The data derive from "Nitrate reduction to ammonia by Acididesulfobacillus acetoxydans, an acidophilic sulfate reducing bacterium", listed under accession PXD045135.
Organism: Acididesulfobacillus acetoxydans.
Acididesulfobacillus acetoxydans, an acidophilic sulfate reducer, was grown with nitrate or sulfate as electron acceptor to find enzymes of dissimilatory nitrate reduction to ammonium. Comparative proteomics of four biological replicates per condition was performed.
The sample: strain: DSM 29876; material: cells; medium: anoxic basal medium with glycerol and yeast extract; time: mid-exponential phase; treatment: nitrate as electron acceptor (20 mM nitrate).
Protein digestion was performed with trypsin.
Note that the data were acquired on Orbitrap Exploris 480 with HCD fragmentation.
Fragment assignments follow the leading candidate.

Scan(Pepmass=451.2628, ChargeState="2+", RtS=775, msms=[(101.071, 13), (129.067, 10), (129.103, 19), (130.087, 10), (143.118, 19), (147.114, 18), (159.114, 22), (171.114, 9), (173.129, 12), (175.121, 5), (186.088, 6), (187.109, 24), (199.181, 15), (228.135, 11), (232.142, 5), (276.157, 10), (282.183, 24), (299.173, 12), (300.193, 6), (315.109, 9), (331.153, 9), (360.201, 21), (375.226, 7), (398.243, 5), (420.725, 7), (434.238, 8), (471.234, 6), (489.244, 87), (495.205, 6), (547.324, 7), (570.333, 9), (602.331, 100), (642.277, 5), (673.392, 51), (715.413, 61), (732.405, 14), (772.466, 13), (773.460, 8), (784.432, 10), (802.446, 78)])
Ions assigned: 175.121 y1 +R; 232.142 y2 +G; 360.201 y3 +Q; 489.244 y4 +E; 602.331 y5 +I; 715.413 y6 +L; 802.446 y7 +S; 187.109 b2 +VS; 300.193 b3 +L; 471.234 y4-H2O; 784.432 y7-H2O; 282.183 b3-H2O; 159.114 a2; 186.088 internal-QG; 101.071 Q immonium
Putative IDs:
1. VSLIEQGR, secure, 99%
Modified residues: none
Formula: C38H68N12O13
Explained intensity: 61%
Bond coverage: 7 of 7
Source protein: CRISPR type III-B/RAMP module-associated protein Cmr5 (DEACI_0429, A0A8S0WHN3)
Protein's organism: Acididesulfobacillus acetoxydans
Neutral mass: 900.511 Da
Residues whose order the peaks leave open: none
Looks chimeric with: GAVANLVEK (2+, m/z 450.76): 129.067 b2; 147.114 y1; 228.135 b3; 276.157 y2; 299.173 b4; 375.226 y3; 673.392 y6